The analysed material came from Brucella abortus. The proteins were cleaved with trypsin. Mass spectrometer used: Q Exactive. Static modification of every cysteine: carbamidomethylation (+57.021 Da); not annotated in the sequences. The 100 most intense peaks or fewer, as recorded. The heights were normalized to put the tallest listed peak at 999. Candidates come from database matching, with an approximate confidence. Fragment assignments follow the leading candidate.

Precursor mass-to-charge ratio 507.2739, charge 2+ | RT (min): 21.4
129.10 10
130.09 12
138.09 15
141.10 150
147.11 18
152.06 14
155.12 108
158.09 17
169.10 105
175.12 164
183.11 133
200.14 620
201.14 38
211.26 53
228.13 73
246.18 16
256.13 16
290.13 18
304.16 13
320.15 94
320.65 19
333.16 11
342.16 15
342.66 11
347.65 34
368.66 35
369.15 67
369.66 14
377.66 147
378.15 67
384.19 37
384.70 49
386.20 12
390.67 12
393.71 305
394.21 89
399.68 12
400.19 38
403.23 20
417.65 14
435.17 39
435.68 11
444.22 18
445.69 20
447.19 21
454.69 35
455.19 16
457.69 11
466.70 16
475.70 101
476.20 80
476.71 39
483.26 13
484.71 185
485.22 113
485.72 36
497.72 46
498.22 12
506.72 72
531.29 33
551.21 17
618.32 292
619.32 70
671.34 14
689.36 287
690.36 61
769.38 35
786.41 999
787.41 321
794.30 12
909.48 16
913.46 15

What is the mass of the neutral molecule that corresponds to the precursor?
In daltons, 1012.533, from (m/z − 1.00728) × 2.

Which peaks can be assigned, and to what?
internal PA-CO 141.10; y1-NH3 158.09; internal PA 169.10; y1 175.12; a2 200.14; a2 isotope 201.14; b2 228.13; internal PAS 256.13; y2 304.16; internal PASQ 384.19; y7-H2O²⁺ 384.70; y3-NH3 386.20; y7²⁺ 393.71; y7²⁺ isotope 394.21; y3 403.23; b5 483.26; y4 531.29; y5 618.32; y5 isotope 619.32; y6-H2O 671.34; y6 689.36; y6 isotope 690.36; y7-NH3 769.38; y7 786.41; y7 isotope 787.41

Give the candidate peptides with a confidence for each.
NLPASQVER (prob. 99%)